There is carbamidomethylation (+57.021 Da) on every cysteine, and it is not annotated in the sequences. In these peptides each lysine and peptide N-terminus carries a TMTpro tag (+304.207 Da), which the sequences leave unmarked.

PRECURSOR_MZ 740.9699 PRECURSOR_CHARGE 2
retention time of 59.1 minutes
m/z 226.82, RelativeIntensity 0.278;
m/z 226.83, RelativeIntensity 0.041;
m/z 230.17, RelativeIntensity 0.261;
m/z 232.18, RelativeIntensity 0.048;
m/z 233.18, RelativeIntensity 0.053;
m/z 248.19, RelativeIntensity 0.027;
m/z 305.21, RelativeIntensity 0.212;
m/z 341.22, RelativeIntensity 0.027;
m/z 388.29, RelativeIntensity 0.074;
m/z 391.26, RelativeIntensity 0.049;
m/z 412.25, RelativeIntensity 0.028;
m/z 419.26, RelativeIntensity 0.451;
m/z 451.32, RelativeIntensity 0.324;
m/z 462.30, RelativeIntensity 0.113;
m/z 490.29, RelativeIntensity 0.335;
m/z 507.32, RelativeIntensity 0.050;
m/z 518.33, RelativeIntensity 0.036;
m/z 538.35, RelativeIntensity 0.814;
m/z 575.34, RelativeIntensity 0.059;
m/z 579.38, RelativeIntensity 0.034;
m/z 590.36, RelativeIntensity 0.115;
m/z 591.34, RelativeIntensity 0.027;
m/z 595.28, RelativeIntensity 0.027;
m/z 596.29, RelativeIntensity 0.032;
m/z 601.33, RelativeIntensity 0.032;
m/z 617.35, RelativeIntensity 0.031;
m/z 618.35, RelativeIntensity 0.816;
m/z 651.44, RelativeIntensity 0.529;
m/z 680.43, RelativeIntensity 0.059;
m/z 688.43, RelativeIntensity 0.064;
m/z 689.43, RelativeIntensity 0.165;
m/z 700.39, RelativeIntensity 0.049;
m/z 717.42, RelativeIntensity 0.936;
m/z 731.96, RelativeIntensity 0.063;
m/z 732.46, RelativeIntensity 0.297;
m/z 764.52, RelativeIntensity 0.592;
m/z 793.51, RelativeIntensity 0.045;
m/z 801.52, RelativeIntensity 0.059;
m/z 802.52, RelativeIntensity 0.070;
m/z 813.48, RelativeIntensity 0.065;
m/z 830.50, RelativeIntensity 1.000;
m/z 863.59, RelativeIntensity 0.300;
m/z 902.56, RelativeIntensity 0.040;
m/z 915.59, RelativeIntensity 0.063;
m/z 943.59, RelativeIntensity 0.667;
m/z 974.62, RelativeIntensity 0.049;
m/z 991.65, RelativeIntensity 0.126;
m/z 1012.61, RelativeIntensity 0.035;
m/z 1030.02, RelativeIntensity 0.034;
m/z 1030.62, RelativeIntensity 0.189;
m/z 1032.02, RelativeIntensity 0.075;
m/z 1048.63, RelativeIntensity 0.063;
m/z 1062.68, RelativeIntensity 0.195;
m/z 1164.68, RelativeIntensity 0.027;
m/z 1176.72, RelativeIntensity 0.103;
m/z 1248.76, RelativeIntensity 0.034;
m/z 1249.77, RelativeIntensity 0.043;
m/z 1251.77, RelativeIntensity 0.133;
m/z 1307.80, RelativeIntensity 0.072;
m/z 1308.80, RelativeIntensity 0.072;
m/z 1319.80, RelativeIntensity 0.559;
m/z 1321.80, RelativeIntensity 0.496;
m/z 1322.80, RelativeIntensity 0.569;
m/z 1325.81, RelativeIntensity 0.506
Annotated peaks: {"451.32": "y1", "538.35": "y2", "651.44": "y3", "764.52": "y4", "863.59": "y5", "991.65": "y6", "1062.68": "y7", "419.26": "b1", "490.29": "b2", "618.35": "b3", "717.42": "b4", "830.50": "b5", "943.59": "b6", "1030.62": "b7", "974.62": "y6-NH3", "601.33": "b3-NH3", "700.39": "b4-NH3", "813.48": "b5-NH3", "1012.61": "b7-H2O", "391.26": "a1", "462.30": "a2", "590.36": "a3", "689.43": "a4", "915.59": "a6", "731.96": "precursor-H2O++", "732.46": "precursor-NH3++", "341.22": "int(QVL)", "412.25": "int(AQVL)", "305.21": "whole tag"}
Matches:
1) NAQVLISK	99%
Mods: only the fixed ones
Precursor mass error: -1.2 ppm
Intensity explained: 67%
Cleavages seen: 7 of 7
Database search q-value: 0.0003
From protein: Porin (Bd0425, Q6MQN6)
Observed mass: 1479.925 Da
Residues whose order the peaks leave open: none

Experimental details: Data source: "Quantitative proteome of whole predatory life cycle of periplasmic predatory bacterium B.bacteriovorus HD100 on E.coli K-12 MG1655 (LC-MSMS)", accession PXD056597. The sample was prepared from Bdellovibrio bacteriovorus HD100. Sample conditions: strain: HD100 and K-12 MG1655; material: cell pellet; genotype: wild type; medium: Ca/HEPES buffer. Proteolysis was carried out with trypsin. The experiment used Orbitrap Fusion Lumos as its mass spectrometer.